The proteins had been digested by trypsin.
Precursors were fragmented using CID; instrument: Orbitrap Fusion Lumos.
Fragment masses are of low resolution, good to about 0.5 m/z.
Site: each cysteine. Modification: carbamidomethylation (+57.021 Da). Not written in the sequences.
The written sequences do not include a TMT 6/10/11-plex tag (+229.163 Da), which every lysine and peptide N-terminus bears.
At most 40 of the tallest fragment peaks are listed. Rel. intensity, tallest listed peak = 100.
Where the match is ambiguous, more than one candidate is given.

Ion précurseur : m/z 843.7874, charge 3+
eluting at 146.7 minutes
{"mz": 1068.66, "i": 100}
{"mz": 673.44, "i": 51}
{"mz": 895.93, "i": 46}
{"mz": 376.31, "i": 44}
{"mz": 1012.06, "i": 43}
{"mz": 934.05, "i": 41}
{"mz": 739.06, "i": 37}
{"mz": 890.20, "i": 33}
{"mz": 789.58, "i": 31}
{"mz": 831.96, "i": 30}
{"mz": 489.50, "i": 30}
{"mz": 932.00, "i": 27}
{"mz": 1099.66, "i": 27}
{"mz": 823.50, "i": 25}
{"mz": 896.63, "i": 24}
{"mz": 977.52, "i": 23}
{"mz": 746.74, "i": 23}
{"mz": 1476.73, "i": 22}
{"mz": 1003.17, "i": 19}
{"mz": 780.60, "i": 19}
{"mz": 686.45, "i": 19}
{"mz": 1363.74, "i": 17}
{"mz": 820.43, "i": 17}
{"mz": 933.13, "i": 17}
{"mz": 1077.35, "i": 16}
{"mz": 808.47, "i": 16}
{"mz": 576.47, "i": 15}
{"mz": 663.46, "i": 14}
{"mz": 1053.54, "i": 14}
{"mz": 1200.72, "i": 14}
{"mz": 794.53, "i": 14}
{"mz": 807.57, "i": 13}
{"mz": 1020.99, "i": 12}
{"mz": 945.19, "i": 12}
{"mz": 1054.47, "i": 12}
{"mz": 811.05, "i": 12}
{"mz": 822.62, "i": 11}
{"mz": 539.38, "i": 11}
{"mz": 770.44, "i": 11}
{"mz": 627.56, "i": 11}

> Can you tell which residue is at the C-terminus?
Lysine, i.e. K.

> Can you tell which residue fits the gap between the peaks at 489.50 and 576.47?
Difference 86.97, in line with serine (S) (residue mass 87.03).

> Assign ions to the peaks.
y(1) at 376.31 | y(2) at 489.50 | y(3) at 576.47 | y(4) at 663.46 | y(5) at 823.50 | y(7) at 1053.54 | b(8) at 1099.66 | b(9) at 1200.72 | b(10) at 1363.74 | b(11) at 1476.73 | b(11)++ at 739.06 | b(12)++ at 789.58 | b(14)++ at 934.05 | b(15)++ at 977.52 | b(16)++ at 1020.99 | b(10)-H2O++ at 673.44 | b(12)-H2O++ at 780.60 | b(16)-H2O++ at 1012.06 | b(17)-H2O++ at 1068.66

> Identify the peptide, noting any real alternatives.
SLLEQDLATYITECSSLK
Posterior probability: 0.99